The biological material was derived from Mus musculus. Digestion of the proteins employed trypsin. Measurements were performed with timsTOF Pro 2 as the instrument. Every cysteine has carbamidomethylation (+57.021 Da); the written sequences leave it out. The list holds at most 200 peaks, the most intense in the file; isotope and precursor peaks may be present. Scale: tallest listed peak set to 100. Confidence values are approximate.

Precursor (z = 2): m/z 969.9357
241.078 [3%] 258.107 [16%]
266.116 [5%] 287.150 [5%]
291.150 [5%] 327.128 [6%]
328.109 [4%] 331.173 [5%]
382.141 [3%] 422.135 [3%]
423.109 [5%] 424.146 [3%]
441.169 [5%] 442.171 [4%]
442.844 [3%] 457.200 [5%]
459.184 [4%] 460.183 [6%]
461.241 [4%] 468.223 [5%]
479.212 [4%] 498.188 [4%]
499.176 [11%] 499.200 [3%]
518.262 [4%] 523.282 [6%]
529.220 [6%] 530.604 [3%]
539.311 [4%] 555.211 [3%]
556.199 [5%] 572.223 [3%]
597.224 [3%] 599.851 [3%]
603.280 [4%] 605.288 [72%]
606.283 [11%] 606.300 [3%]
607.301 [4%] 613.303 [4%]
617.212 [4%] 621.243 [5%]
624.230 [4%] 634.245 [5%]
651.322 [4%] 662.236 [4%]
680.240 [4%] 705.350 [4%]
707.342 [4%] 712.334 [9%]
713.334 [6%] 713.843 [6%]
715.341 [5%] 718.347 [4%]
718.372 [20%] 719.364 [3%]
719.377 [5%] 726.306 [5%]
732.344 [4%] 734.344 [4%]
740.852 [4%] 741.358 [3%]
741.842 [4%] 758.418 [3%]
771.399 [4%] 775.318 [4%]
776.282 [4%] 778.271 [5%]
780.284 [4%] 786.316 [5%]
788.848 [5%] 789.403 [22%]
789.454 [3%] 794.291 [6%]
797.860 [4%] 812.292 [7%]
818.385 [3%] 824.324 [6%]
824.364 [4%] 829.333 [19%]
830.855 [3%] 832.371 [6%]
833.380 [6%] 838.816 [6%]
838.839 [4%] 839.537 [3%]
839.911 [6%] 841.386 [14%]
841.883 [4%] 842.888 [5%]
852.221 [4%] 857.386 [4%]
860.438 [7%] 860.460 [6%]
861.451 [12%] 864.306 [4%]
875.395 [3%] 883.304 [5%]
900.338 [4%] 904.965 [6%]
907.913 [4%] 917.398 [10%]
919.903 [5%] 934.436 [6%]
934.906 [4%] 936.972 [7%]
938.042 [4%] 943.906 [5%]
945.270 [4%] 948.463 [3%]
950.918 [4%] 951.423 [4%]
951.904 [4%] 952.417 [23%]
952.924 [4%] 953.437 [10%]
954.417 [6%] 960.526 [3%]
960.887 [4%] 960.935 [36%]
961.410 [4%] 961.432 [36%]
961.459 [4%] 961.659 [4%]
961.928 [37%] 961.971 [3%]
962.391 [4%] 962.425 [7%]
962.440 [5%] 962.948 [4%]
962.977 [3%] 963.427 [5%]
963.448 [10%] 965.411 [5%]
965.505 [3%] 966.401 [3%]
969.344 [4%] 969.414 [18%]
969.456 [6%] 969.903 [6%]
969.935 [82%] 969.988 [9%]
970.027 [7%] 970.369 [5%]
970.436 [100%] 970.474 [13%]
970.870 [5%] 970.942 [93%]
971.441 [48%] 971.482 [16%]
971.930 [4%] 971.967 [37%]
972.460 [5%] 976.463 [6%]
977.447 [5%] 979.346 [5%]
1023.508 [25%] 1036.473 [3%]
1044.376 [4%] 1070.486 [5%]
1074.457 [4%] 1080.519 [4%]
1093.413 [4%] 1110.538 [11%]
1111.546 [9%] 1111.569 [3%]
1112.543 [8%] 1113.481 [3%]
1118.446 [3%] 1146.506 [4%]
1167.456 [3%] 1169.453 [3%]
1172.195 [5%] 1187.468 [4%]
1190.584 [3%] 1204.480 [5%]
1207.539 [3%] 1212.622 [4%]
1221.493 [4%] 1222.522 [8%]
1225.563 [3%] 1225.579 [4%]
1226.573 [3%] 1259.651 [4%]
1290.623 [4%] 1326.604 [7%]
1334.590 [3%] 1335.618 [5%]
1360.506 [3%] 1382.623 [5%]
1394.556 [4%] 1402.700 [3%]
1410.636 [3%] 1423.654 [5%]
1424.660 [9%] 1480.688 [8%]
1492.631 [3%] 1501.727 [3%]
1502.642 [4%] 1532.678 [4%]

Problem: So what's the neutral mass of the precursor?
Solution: It is 1937.857 Da, since (m/z − 1.00728) × 2 gives that value.

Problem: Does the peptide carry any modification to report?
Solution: No modifications to list.

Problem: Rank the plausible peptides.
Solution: QESNGPTDSYAAISEVDR
Posterior probability: 0.99

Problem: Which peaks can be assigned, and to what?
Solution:
| m/z | ion |
|---|---|
| 518.262 | y4 |
| 605.288 | y5 |
| 718.372 | y6 |
| 789.403 | y7 |
| 860.438 | y8 |
| 1023.508 | y9 |
| 1110.538 | y10 |
| 1225.563 | y11 |
| 1326.604 | y12 |
| 1423.654 | y13 |
| 712.334 | y13^2+ |
| 1480.688 | y14 |
| 740.852 | y14^2+ |
| 797.860 | y15^2+ |
| 841.386 | y16^2+ |
| 258.107 | b2 |
| 459.184 | b4 |
| 829.333 | b8 |
| 1221.493 | b12 |
| 1334.590 | b13 |
| 771.399 | y7-H2O |
| 1207.539 | y11-H2O |
| 732.344 | y14-NH3^2+ |
| 788.848 | y15-H2O^2+ |
| 832.371 | y16-H2O^2+ |
| 241.078 | b2-NH3 |
| 327.128 | b3-H2O |
| 328.109 | b3-NH3 |
| 441.169 | b4-H2O |
| 498.188 | b5-H2O |
| 499.176 | b5-NH3 |
| 812.292 | b8-NH3 |
| 1204.480 | b12-NH3 |
| 960.935 | parent-H2O^2+ |
| 961.410 | parent-NH3^2+ |
| 969.935 | parent^2+ |
| 719.377 | y6 isotope |
| 741.358 | y14^2+ isotope |
| 841.883 | y16^2+ isotope |
| 961.432 | parent-H2O^2+ isotope |
| 961.928 | parent-H2O^2+ 2nd isotope |
| 962.425 | parent-H2O^2+ 3rd isotope |
| 1111.546 | y10 isotope |
| 1112.543 | y10 2nd isotope |
| 1226.573 | y11 isotope |

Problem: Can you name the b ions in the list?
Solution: b2, b4, b8, b12 and b13.

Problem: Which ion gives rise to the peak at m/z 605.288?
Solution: The ion observed at m/z 605.288 is y5. It represents the last 5 residues (SEVDR), charge 1+.

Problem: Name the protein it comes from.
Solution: Clathrin light chain A (Clta, O08585), residues 84 to 101.